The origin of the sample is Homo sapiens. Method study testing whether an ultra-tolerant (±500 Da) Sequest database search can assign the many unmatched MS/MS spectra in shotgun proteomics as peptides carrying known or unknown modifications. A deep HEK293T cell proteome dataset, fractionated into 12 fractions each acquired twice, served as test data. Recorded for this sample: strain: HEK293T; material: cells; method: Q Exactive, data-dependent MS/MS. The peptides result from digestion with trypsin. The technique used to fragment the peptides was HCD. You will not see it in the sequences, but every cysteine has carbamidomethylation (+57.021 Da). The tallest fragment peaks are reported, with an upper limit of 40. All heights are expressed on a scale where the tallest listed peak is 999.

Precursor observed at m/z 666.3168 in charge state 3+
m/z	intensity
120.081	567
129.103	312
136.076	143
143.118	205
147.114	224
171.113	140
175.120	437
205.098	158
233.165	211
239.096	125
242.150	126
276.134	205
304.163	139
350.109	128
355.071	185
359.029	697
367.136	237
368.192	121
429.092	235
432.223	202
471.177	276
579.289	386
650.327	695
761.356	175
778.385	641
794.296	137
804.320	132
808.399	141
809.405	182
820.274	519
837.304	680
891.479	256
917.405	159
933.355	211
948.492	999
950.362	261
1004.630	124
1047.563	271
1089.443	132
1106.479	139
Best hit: [Carbamyl]-HGEPEEDIVGLQAFQER, 99%
Molecular formula: C85H129N25O31
Precursor error: -0.0 ppm
Protein: Nuclear pore complex protein Nup155 (NUP155, O75694)
Location: 952-968
Order taken from the database: H1-E3, P4-D7
Ion assignments:
120.081 imm(F)
143.118 internal GL-CO
171.113 internal GL
175.120 y1
242.150 internal LQ
276.134 internal FQ
304.163 y2
367.136 b3
432.223 y3
471.177 internal PEED
579.289 y4
650.327 y5
761.356 y6-NH3
778.385 y6
837.304 b7
891.479 y7
948.492 y8
1047.563 y9
1106.479 b10